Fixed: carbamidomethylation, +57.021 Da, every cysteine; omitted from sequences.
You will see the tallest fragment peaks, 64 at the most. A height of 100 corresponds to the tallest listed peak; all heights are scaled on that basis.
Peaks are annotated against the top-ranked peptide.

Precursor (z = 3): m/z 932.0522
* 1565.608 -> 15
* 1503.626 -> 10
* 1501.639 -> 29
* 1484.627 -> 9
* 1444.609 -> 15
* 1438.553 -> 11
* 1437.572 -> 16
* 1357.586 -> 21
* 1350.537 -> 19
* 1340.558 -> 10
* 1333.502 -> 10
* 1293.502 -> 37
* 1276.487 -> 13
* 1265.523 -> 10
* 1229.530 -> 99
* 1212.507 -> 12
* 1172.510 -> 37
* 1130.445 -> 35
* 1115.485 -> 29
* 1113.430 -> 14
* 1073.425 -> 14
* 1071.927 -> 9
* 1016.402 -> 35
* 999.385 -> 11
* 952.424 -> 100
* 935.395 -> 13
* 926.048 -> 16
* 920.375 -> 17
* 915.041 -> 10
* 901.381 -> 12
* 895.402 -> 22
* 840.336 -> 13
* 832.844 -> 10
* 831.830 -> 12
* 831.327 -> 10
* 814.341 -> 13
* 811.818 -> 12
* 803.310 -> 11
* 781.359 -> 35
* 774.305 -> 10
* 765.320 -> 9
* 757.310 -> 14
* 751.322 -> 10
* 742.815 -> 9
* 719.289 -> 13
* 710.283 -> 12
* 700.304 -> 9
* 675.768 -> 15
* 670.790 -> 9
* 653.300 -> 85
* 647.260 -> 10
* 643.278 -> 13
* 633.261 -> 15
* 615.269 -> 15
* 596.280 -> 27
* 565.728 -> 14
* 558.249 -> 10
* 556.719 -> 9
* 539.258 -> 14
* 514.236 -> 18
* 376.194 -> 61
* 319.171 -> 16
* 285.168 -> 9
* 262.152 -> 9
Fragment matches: y2 at 262.15, b2 at 285.17, y3 at 319.17, y4 at 376.19, b5 at 514.24, y5 at 539.26, b13-H2O^2 at 556.72, y11^2 at 558.25, b13^2 at 565.73, y6 at 596.28, y13^2 at 615.27, b6 at 643.28, b14^2 at 647.26, y7 at 653.30, y14-NH3^2 at 670.79, b15^2 at 675.77, b7 at 700.30, b16-H2O^2 at 710.28, b16^2 at 719.29, y16-NH3^2 at 742.82, y16^2 at 751.32, b17-H2O^2 at 774.31, y8 at 781.36, b18-NH3^2 at 803.31, b18^2 at 811.82, b9 at 814.34, b19-H2O^2 at 831.33, b19-NH3^2 at 831.83, y17^2 at 832.84, b19^2 at 840.34, y9 at 895.40, b10 at 901.38, p-H2O^3 at 926.05, y10-NH3 at 935.40, y10 at 952.42, b11-NH3 at 999.39, b11 at 1016.40, b12 at 1073.43, b13-NH3 at 1113.43, y11 at 1115.49, b13 at 1130.45, y12 at 1172.51, y13-NH3 at 1212.51, y13 at 1229.53, a14 at 1265.52, b14-NH3 at 1276.49, b14 at 1293.50, b15-NH3 at 1333.50, y14-NH3 at 1340.56, b15 at 1350.54, y14 at 1357.59, b16 at 1437.57, y15 at 1444.61, y16-NH3 at 1484.63, y16 at 1501.64, b17 at 1565.61
Top hit: QRGGDEGGGSDGGYGSQGGYGNQGGYGGSR (0.95)
Molecular formula: C110H160N40O47
Calculated mass: 2793.1360 Da
Mass error: -0.4 ppm
Share of listed intensity explained: 93%
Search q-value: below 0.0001
Protein: Uncharacterized protein (MXAN_7354, Q1CVW1)
Species: Myxococcus xanthus
Precursor neutral mass: 2793.135 Da
Stretches of unproven order: Q1-R2, G3-D5, S29-R30

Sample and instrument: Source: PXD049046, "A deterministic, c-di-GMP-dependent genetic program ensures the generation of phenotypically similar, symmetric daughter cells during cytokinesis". Species sampled: Myxococcus xanthus. Experimental condition: material: cells; treatment: biotin 100 µM and cephalexin 35 µg/ml; time: 4 h; medium: 1% CTT liquid medium; extract: streptavidin enrichment of biotinylated proteins, on-bead tryptic digest. Digested with trypsin. Fragment spectra were generated by HCD and measured on Orbitrap Exploris 480.